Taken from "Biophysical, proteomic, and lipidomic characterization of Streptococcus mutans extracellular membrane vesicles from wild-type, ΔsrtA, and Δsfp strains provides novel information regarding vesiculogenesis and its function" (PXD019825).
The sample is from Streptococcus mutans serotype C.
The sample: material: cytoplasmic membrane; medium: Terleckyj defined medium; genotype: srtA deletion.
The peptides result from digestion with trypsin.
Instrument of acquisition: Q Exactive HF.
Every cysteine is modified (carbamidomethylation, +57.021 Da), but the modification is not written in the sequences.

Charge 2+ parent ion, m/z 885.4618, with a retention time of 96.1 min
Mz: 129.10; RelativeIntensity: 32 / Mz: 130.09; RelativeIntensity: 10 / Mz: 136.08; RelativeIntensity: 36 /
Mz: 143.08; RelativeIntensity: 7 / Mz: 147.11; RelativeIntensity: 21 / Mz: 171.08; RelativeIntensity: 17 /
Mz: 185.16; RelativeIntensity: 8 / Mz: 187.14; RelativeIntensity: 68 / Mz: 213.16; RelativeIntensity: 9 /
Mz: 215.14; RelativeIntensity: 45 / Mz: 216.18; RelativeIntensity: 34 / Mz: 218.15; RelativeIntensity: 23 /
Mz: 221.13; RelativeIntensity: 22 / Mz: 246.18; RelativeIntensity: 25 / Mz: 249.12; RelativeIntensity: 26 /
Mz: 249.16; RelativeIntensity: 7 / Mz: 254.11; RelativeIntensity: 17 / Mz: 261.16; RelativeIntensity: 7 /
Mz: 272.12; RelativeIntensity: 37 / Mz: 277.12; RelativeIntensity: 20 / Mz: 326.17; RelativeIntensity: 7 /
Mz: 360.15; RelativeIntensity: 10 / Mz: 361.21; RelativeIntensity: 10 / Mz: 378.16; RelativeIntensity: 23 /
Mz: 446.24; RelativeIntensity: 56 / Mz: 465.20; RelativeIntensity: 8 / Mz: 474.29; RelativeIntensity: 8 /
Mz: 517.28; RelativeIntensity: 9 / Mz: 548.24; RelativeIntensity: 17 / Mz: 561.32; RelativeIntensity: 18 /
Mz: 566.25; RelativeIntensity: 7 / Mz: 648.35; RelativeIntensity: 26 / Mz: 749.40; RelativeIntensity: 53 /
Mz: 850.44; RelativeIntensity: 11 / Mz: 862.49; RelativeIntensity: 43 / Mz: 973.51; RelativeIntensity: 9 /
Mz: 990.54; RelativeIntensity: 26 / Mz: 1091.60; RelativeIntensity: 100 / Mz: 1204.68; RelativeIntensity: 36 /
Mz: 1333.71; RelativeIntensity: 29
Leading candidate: TSTFEITQLTSSLDVK (0.99)
Modifications: none; Matched intensity: 76%; Backbone bonds with an ion: 12 of 15; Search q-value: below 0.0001; Source protein: Cell shape-determining protein MreC (mreC, A0AAX1K1D3); Taxon: Streptococcus mutans; Measured neutral mass: 1768.909 Da; Order taken from the database: T1-F4
Annotated peaks: 129.10 [y1-H2O], 130.09 [y1-NH3], 147.11 [y1], 171.08 [b2-H2O], 187.14 [int. IT-CO], 215.14 [int. IT], 221.13 [int. TF-CO], 246.18 [y2], 249.12 [int. TF], 272.12 [b3-H2O], 277.12 [int. FE], 360.15 [int. TFE-H2O], 361.21 [y3], 378.16 [int. TFE], 474.29 [y4], 548.24 [b5-H2O], 561.32 [y5], 566.25 [b5], 648.35 [y6], 749.40 [y7], 862.49 [y8], 973.51 [y9-NH3], 990.54 [y9], 1091.60 [y10], 1204.68 [y11], 1333.71 [y12]